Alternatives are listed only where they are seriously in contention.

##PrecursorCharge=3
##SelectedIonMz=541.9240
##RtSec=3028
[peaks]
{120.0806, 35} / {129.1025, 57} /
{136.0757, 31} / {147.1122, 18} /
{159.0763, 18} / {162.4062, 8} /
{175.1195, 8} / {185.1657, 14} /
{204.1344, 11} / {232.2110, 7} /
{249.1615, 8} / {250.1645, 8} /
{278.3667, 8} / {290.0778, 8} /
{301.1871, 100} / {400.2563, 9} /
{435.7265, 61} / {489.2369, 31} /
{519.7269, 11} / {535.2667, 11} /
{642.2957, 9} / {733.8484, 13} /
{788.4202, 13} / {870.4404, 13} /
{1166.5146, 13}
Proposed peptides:
1. SAPEQHC[Carbamidomethyl]EVWVPGK - 90%
Elemental formula: C71H106N20O22S
Cleavages seen: 5 of 13
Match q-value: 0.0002
From protein: Peptidase_M13_N domain-containing protein (nep-17, O45569)
Protein positions: 1574-1587
Taxon: Caenorhabditis elegans
Order taken from the database: S1-A2, P3-W10
Peak annotations: 129.1025 y1-H2O+, 147.1122 y1+, 159.0763 b2+, 204.1344 y2+, 301.1871 y3+, 400.2563 y4+, 489.2369 y12+++

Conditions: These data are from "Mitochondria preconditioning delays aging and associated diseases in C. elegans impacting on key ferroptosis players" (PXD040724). The sample is from Caenorhabditis elegans. Experimental condition: material: whole worms; extract: tryptic digest of worm lysate. Peptides were generated by digestion with trypsin. Data were collected on Q Exactive.